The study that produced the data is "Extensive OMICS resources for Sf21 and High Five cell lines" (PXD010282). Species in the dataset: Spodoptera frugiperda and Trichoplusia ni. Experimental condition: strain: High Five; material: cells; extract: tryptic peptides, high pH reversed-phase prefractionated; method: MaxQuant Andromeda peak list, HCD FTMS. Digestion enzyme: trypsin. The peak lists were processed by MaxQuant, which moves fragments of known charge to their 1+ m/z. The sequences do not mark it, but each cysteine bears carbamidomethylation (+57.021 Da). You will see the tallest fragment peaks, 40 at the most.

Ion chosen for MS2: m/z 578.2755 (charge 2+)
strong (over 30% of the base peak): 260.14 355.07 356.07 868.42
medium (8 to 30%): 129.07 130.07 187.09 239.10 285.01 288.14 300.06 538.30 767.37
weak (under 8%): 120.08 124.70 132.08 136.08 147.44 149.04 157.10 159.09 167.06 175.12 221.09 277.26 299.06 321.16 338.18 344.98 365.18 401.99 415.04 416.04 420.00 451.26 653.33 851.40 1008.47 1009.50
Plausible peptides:
1. TWTNDSIYR (prob. 0.99)
Modified residues: none | Formula: C51H74N14O17 | Monoisotopic mass: 1154.5356 Da | Explained intensity: 51% | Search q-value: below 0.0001 | Order taken from the database: T1-W2
Explained peaks: 136.08 Imm-Y, 159.09 Imm-W, 175.12 y1, 260.14 a2, 288.14 b2, 321.16 y2-NH3, 338.18 y2, 451.26 y3, 538.30 y4, 653.33 y5, 767.37 y6, 851.40 y7-NH3, 868.42 y7